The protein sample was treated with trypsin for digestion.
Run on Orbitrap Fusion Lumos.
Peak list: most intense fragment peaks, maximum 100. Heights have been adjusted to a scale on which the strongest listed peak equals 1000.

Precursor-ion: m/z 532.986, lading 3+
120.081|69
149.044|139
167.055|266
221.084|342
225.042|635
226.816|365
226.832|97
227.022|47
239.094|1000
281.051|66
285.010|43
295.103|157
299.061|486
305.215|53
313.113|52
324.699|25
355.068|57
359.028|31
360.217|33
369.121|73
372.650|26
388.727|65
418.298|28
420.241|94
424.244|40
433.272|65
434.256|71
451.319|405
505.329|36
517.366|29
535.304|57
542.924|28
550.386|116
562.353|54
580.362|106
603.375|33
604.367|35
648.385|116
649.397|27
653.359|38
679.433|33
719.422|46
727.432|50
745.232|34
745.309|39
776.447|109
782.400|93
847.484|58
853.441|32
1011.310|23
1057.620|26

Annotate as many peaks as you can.
451.319 y1 +K(tmtpro), 550.386 y2 +V, 679.433 y3 +E, 535.304 b2 +(tmtpro)-TE, 648.385 b3 +L, 719.422 b4 +A, 776.447 b5 +G, 847.484 b6 +A, 305.215 whole tag

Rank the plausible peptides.
(tmtpro)-TELAGAAEVK(tmtpro)
Confidence: 99%

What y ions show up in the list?
y1, y2 and y3.

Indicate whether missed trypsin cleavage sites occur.
Zero.

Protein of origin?
Adenylate cyclase (cyaA, Q6MNW4), residues 555 to 564.